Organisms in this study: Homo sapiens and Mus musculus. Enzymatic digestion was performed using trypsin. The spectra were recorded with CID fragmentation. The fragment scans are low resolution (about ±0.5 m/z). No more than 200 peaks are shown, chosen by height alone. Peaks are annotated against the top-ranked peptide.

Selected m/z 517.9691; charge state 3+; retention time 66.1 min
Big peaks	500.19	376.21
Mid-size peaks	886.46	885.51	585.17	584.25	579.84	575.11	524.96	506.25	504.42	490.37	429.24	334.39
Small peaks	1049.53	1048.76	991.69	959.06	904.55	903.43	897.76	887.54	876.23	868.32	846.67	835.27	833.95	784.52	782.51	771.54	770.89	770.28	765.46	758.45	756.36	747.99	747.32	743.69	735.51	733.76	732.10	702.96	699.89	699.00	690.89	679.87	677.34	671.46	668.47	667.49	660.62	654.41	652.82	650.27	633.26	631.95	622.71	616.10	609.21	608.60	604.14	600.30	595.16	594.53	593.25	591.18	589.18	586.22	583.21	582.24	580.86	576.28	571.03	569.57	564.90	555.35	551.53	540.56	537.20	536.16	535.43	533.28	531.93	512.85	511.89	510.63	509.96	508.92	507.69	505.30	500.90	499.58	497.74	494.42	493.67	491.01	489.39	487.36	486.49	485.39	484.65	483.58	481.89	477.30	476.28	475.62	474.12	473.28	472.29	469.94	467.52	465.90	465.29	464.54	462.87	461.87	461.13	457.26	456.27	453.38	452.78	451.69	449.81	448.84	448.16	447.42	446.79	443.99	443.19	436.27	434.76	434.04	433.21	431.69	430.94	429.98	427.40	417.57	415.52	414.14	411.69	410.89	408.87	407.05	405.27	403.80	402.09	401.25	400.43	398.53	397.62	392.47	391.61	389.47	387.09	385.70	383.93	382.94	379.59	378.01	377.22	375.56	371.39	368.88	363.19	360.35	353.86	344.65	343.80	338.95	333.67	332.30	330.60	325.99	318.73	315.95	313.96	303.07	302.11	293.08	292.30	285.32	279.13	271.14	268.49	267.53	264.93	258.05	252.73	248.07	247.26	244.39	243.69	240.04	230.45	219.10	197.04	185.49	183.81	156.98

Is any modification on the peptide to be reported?
Yes. To be listed: a TMT 6/10/11-plex tag on the N-terminus and a TMT 6/10/11-plex tag on K8.

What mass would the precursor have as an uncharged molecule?
1550.885 Da, from (m/z − 1.00728) × 3.

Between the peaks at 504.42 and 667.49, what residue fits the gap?
Spacing 163.07 -> tyrosine (Y), residue mass 163.06.

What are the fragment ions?
y1 376.21, y2 504.42, y3 667.49, y3^2+ 334.39, b2 456.27, b3 584.25, b5 885.51, b6^2+ 524.96, b7-H2O^2+ 579.84, y1 isotope 377.22, b2 isotope 457.26, y2 isotope 505.30, b3 isotope 585.17, y3 isotope 668.47, b5 isotope 886.46

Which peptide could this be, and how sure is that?
(+229.16)-LLQWDYQK(+229.16) (prob. 99%)

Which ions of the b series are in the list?
b2, b3, b5 and b6.

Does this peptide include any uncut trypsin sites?
None.

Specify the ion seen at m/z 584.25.
The m/z 584.25 peak is b3, meaning the first 3 residues (LLQ), charge 1+.